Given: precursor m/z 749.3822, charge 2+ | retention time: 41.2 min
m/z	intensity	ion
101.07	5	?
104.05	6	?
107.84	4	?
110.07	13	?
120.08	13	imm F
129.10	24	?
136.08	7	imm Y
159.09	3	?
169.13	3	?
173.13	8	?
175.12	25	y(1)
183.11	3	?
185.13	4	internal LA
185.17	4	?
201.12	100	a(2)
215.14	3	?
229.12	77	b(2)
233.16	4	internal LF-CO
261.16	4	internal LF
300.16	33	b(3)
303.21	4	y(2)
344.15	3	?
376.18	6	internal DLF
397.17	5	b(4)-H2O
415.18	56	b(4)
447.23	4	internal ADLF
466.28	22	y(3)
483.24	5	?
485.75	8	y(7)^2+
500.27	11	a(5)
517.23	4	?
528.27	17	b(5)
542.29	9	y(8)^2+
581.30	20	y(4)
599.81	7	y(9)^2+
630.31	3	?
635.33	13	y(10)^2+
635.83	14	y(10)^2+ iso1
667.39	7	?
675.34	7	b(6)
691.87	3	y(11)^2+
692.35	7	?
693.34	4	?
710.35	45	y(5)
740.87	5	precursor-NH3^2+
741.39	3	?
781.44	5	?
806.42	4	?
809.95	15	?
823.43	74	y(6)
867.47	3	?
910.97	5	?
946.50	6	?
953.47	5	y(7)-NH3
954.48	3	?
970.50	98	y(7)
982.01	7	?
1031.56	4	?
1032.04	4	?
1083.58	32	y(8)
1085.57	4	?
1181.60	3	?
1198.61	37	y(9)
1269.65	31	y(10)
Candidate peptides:
* DLADLFLEDYKR (confident)
Molecular formula: C68H104N16O22 | Matched intensity: 82% | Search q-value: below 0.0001 | From protein: Glutamate decarboxylase (Amuc_0372, B2UN99) | Position in protein: 430-441 | Organism: Akkermansia muciniphila | Precursor neutral mass: 1496.750 Da | Stretches of unproven order: none

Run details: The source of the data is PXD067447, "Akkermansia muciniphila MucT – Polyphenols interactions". Species sampled: Akkermansia muciniphila ATCC BAA-835. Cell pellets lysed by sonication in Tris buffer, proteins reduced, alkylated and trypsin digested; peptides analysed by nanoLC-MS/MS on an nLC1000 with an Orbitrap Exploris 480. Sample conditions: strain: MucT (ATCC BAA-835); material: cells; medium: basal medium; treatment: vehicle control; time: 21 h. Digestion protease: trypsin. Instrument: Orbitrap Exploris 480; fragmentation: HCD.